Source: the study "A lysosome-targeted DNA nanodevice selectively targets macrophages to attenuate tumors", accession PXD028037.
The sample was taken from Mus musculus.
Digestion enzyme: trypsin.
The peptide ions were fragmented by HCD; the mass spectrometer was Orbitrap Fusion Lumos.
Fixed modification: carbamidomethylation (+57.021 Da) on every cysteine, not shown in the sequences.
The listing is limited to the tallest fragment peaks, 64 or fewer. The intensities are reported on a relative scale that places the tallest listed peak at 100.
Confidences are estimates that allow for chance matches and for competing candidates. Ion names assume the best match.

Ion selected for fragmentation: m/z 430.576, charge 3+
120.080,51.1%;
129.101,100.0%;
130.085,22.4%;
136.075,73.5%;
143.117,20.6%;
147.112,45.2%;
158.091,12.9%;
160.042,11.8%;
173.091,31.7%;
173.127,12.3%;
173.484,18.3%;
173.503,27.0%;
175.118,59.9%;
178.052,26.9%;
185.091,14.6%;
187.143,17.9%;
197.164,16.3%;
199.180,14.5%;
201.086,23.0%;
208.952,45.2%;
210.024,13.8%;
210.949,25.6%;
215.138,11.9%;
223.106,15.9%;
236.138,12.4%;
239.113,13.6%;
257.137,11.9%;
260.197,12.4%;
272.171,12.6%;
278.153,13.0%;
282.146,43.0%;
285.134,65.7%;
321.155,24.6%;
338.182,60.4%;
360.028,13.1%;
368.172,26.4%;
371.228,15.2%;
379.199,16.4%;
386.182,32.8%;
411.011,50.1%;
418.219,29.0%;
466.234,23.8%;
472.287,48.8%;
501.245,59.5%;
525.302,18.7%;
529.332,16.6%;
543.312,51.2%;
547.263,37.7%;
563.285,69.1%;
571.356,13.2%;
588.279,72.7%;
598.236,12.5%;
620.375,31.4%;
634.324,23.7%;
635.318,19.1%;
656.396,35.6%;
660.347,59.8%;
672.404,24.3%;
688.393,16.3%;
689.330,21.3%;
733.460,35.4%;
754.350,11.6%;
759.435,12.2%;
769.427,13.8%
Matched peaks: 147.11 y1 +K; 278.15 y2 +M; 379.20 y3 +T; 466.23 y4 +S; 563.29 y5 +P; 282.15 y5++; 634.32 y6 +A; 371.23 b3 +KEI; 543.31 b5 +TA; 656.40 b6 +L; 129.10 y1-H2O; 130.09 y1-NH3; 525.30 b5-H2O
Best hit: KEITALAPSTMK
Chance of being right: 99%
Mods: none; Elemental formula: C56H100N14O18S; Theoretical neutral mass: 1288.7061 Da; Share of listed intensity explained: 25%; Backbone bonds with an ion: 8 of 11; Precursor neutral mass: 1288.706 Da; Cleavage: one end was not made by the enzyme